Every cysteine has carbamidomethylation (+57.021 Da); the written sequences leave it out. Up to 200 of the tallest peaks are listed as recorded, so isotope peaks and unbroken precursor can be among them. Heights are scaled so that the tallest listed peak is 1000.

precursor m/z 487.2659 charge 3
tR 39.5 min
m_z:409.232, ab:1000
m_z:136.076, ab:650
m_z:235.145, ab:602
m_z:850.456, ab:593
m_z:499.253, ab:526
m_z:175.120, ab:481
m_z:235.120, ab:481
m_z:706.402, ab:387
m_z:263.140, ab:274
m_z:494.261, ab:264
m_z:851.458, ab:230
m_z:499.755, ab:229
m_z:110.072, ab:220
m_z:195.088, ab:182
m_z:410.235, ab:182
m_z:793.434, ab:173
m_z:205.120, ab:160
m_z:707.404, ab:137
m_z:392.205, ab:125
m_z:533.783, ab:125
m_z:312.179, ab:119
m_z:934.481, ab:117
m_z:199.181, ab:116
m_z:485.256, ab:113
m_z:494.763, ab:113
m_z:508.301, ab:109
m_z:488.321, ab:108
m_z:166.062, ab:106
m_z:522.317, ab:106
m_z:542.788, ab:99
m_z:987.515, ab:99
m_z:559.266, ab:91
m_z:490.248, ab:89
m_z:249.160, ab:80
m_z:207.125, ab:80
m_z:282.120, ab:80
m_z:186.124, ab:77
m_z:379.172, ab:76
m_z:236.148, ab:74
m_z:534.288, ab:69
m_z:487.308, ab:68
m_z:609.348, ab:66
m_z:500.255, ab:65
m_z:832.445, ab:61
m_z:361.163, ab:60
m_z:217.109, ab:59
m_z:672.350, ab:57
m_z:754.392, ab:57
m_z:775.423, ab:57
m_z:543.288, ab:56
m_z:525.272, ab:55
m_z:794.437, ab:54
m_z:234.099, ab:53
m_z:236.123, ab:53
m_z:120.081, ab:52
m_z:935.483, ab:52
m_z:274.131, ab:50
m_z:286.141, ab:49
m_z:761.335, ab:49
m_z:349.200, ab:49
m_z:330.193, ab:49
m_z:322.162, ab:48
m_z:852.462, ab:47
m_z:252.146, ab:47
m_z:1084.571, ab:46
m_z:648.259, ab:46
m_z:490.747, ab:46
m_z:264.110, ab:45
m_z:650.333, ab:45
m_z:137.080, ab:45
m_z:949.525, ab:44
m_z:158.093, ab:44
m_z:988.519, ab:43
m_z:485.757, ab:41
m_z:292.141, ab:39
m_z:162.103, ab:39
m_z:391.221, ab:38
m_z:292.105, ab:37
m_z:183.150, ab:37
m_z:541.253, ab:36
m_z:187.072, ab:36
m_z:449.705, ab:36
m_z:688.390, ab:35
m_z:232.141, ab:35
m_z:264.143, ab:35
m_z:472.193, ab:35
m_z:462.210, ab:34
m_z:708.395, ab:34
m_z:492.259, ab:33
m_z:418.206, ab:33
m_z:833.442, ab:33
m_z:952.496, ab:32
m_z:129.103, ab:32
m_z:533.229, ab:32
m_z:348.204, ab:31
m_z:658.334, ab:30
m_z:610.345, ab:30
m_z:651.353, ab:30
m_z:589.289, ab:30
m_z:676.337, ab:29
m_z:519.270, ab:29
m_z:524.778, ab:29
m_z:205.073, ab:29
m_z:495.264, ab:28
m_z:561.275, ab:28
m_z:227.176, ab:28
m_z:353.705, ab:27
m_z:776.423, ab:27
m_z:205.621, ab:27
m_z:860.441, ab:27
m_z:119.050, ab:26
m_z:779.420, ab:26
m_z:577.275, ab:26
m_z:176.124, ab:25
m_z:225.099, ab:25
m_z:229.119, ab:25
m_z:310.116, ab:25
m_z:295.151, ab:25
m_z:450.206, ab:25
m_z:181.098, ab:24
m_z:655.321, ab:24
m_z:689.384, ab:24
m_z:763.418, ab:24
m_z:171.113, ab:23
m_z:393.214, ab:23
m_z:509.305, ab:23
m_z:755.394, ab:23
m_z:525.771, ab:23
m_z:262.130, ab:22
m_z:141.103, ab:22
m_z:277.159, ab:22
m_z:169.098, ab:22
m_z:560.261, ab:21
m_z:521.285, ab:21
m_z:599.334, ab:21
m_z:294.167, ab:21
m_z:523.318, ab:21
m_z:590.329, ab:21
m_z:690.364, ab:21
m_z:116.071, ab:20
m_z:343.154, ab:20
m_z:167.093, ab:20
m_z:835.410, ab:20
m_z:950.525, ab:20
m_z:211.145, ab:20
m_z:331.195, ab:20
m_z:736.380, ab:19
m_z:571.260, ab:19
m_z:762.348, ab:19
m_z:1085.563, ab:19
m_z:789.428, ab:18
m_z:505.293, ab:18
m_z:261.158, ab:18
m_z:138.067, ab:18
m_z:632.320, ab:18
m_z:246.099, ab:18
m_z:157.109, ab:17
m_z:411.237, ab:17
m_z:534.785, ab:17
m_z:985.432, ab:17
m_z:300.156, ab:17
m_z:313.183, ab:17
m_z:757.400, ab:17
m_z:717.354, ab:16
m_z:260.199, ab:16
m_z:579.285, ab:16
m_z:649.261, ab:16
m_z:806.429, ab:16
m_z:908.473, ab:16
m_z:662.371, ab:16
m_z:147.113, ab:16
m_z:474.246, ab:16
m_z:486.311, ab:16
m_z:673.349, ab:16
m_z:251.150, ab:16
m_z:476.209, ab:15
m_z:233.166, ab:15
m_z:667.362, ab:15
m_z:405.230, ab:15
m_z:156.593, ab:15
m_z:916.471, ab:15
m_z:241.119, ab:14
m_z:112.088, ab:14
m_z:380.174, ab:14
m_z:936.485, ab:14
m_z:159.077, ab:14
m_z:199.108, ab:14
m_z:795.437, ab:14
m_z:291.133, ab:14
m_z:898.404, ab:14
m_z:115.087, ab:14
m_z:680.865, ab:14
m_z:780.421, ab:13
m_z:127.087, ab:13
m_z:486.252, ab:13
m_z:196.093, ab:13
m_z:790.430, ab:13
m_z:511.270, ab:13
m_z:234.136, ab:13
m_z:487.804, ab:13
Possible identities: {"VYLPHGSPTVPHR": "99%"}
Modified residues: none; Elemental formula: C67H102N20O17; Theoretical neutral mass: 1458.7732 Da; Matched intensity: 68%; Cleavages seen: 12 of 12; Organism: Homo sapiens; Neutral mass: 1458.776 Da
Ions assigned:
- imm(H), 110.072
- imm(R-NH3), 112.088
- imm(Y), 136.076
- imm(Y) isotope, 137.080
- y2++, 156.593
- y1-H2O, 157.109
- y1-NH3, 158.093
- internal HG-CO, 167.093
- internal PT-CO, 171.113
- y1, 175.120
- y1 isotope, 176.124
- internal PT-H2O, 181.098
- internal LP-CO, 183.150
- internal HG, 195.088
- internal HG isotope, 196.093
- internal PT, 199.108
- y3++, 205.120
- y3++ isotope, 205.621
- internal PH-CO, 207.125
- internal LP, 211.145
- internal PH, 235.120
- a2, 235.145
- internal PH isotope, 236.123
- a2 isotope, 236.148
- b2, 263.140
- internal HGS-H2O, 264.110
- b2 isotope, 264.143
- internal HGS, 282.120
- internal SPT, 286.141
- internal PHG, 292.141
- y2-H2O, 294.167
- y2-NH3, 295.151
- y2, 312.179
- y2 isotope, 313.183
- internal LPH, 348.204
- y6++, 353.705
- internal PHGS, 379.172
- internal PHGS isotope, 380.174
- y3-H2O, 391.221
- y3-NH3, 392.205
- y3, 409.232
- y3 isotope, 410.235
- y3 2nd isotope, 411.237
- y9-H2O++, 485.256
- y9-H2O++ isotope, 485.757
- y9++, 494.261
- y9++ isotope, 494.763
- y9++ 2nd isotope, 495.264
- y4, 508.301
- y4 isotope, 509.305
- internal YLPH, 511.270
- y10-H2O++, 533.783
- y10-H2O++ isotope, 534.288
- y10-H2O++ 2nd isotope, 534.785
- y10++, 542.788
- y10++ isotope, 543.288
- internal PHGSPT, 577.275
- y11-H2O++, 590.329
- y11++, 599.334
- y5, 609.348
- b6, 667.362
- y12-NH3++, 672.350
- y12++, 680.865
- y6-H2O, 688.390
- y6, 706.402
- y6 isotope, 707.404
- b7-H2O, 736.380
- b7, 754.392
- b7 isotope, 755.394
- y7-H2O, 775.423
- y7-H2O isotope, 776.423
- y7, 793.434
- y7 isotope, 794.437
- y7 2nd isotope, 795.437
- y8-H2O, 832.445
- y8-H2O isotope, 833.442
- y8, 850.456
- y8 isotope, 851.458
- y8 2nd isotope, 852.462
- b9-H2O, 934.481
- b9-H2O isotope, 935.483
- b9-H2O 2nd isotope, 936.485
- b9, 952.496
- y9, 987.515
- y9 isotope, 988.519
- y10, 1084.571

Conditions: Sample organism: Homo sapiens. MS2 fragmentation method: HCD.